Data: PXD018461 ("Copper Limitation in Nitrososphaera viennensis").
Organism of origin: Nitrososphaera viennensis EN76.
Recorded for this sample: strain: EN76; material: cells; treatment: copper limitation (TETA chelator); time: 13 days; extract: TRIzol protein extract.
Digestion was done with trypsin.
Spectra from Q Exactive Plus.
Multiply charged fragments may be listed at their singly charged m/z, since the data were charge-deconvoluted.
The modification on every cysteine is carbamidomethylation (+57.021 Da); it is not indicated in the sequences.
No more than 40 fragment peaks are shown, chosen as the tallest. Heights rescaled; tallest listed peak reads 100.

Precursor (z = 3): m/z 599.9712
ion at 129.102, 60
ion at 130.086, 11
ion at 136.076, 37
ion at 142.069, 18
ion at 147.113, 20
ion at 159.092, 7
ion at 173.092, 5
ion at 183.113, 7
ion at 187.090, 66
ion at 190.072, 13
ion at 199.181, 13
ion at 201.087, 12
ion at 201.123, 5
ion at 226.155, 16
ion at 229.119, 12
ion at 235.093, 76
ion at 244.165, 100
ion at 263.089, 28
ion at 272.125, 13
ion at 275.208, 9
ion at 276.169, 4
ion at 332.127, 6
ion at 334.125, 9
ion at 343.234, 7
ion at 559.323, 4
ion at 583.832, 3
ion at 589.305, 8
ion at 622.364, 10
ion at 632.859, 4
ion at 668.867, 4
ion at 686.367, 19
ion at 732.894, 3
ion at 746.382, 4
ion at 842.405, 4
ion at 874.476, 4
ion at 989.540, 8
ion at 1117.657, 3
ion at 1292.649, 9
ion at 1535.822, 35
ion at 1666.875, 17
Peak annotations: y1 (147.113) | y2 (244.165) | y3 (343.234) | y8 (989.540) | y9²⁺ (559.323) | y10²⁺ (632.859) | y12²⁺ (732.894) | y13 (1535.822) | y14 (1666.875) | b2 (263.089) | b3 (334.125) | y1-H2O (129.102) | y1-NH3 (130.086) | y2-H2O (226.155) | a2 (235.093) | int AE-CO (173.092) | int AE (201.087) | int AEA (272.125) | int FK (276.169) | int MAE (332.127)
Likeliest peptide: MMAEAFKNFEKQVPK
Chance of being right: 99%
PTMs: none
Bonds covered: 9 of 14
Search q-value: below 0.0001